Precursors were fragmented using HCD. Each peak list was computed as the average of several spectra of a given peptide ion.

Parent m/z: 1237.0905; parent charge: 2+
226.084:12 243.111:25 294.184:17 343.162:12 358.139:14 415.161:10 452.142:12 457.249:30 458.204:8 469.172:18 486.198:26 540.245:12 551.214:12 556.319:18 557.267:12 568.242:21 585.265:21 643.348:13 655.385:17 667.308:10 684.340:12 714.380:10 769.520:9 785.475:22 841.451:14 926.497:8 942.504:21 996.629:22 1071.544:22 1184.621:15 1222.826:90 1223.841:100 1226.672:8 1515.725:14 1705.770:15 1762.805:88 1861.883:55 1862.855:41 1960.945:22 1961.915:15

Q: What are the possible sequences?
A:
- NQDGAVVGC(cam)TALCIETGEVVYFK | 99%

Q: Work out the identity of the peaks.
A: 226.084 -> b2-NH3; 243.111 -> b2; 294.184 -> y2; 343.162 -> DGAV internal; 358.139 -> b3; 415.161 -> b4; 457.249 -> y3; 458.204 -> a5; 469.172 -> b5-NH3; 486.198 -> b5; 556.319 -> y4; 557.267 -> a6; 568.242 -> b6-NH3; 585.265 -> b6; 655.385 -> y5; 667.308 -> b7-NH3; 684.340 -> b7; 841.451 -> y7; 942.504 -> y8; 1071.544 -> y9; 1184.621 -> y10

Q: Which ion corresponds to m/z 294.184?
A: The identity of the m/z 294.184 peak is y2: the last 2 residues (FK), charge 1+.